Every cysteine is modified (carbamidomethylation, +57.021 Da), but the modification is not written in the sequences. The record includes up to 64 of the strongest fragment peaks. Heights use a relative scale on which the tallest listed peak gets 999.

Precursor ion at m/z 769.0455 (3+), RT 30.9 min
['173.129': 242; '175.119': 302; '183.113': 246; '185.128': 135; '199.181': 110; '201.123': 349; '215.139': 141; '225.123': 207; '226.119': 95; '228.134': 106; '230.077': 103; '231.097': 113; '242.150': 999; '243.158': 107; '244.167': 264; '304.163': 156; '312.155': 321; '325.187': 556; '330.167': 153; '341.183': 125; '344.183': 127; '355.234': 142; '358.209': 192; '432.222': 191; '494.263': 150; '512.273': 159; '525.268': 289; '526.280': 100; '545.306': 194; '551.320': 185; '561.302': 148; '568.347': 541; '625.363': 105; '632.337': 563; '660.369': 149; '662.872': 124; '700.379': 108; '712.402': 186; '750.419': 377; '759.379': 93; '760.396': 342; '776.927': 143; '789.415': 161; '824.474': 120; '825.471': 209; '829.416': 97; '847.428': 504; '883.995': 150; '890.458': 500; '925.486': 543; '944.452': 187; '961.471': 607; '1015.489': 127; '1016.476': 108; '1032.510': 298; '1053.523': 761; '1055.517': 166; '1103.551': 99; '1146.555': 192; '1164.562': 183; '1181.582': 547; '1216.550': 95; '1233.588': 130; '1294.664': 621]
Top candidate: VTELSLSLNDSNANSQSLQER [99%]
Modifications: none | Formula: C93H157N29O39 | Calculated monoisotopic mass: 2304.1193 Da | Explained intensity: 38% | Precursor neutral mass: 2304.115 Da | Order not fixed by the main ion series: V1-T2, L4-D10
Explained peaks: 961.47 y8 | 632.34 y5 | 847.43 y7 | 201.12 b2 | 760.40 y6 | 312.16 b3-H2O | 175.12 y1 | 1032.51 y9 | 183.11 b2-H2O | 173.13 a2 | 825.47 b8-H2O | 545.31 y4 | 1146.56 y10 | 432.22 y3 | 944.45 y8-NH3 | 1055.52 b10-NH3 | 512.27 b5-H2O | 304.16 y2 | 330.17 b3 | 1233.59 y11 | 344.18 int(TEL) | 1015.49 y9-NH3 | 625.36 b6-H2O | 829.42 y7-H2O | 1216.55 y11-NH3
Looks chimeric with: LQIQYTEVEGSIR, 2+, precursor 768.40. Ions: 242.15 b2 | 355.23 b3 | 561.30 y5 | 660.37 y6 | 789.42 y7 | 890.46 y8 | 1053.52 y9 | 1181.58 y10 | 1294.66 y11

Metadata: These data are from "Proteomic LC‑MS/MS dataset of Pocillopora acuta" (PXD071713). This sample is of Pocillopora acuta origin. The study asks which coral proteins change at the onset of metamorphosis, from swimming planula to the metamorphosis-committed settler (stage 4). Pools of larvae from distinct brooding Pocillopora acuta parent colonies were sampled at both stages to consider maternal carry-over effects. The sample: material: whole larvae (pool of 10); time: planula larva. Proteins were digested with trypsin. Spectra from Q Exactive HF, fragmentation method HCD.